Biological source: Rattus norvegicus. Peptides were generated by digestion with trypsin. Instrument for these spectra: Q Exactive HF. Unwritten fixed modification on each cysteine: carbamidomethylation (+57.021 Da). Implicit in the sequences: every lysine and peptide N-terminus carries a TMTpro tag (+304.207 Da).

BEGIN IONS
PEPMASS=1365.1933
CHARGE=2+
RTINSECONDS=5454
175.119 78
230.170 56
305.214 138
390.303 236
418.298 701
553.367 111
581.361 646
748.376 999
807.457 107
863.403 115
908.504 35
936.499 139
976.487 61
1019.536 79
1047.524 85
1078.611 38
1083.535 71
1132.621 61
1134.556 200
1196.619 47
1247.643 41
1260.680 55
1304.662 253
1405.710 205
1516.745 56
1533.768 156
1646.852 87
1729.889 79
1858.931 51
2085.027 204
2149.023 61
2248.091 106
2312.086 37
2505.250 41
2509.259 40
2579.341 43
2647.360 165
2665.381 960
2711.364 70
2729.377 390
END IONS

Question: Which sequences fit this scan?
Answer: IYPEEM[Oxidation]IQTGISAIDGMNSIAR - confident, 99%

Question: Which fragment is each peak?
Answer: y1+ = 175.119; y7+ = 748.376; y8+ = 863.403; y9+ = 976.487; y10+ = 1047.524; y11+ = 1134.556; y12+ = 1247.643; y13+ = 1304.662; y14+ = 1405.710; y15+ = 1533.768; y16+ = 1646.852; y20+ = 2149.023; y21+ = 2312.086; b1+ = 418.298; b2+ = 581.361; b4+ = 807.457; b5+ = 936.499; b6+ = 1083.535; b7+ = 1196.619; y15-NH3+ = 1516.745; y17-CH4SO+ = 1729.889; y18-CH4SO+ = 1858.931; y20-CH4SO+ = 2085.027; y21-CH4SO+ = 2248.091; b6-CH4SO+ = 1019.536; b7-CH4SO+ = 1132.621; b8-CH4SO+ = 1260.680; a1+ = 390.303; a2+ = 553.367; a5+ = 908.504; prec+ = 2729.377; intact tag = 305.214

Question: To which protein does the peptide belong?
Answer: V-type proton ATPase subunit B, brain isoform (Atp6v1b2, P62815), residues 164 to 185.

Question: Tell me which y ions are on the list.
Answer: y1, y7, y8, y9, y10, y11, y12, y13, y14, y15, y16, y20 and y21.

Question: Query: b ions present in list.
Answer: b1, b2, b4, b5, b6 and b7.